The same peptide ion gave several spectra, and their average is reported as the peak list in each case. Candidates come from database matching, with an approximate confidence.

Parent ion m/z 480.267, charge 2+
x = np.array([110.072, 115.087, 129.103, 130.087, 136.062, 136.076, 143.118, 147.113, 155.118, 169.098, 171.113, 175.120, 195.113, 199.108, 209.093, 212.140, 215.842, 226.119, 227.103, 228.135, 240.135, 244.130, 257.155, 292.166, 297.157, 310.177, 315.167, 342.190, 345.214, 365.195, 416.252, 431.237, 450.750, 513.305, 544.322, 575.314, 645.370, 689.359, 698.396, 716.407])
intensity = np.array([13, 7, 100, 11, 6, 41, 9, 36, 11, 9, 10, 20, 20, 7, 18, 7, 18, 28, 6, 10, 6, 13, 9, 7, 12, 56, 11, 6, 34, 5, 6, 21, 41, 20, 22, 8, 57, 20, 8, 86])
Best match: DKATLANAR
Confidence in the match: confident, 99%
Modified residues: none
Elemental formula: C39H70N14O14
Calculated mass: 958.5196 Da
Backbone bonds with an ion: 5 of 8
Protein: Multidrug resistance protein MdtA (mdtA, P76397)
Position in protein: 137-145
Protein's organism: Escherichia coli
Peak assignments:
y1 175.12
b2-18 226.12
b2-17 227.10
b2 244.13
b3-18 297.16
b3 315.17
y3-18 342.19
y4 431.24
y5 544.32
y6 645.37
y7-18 698.40
y7 716.41

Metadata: Origin (species): Escherichia coli. Tandem mass spectra were obtained by HCD.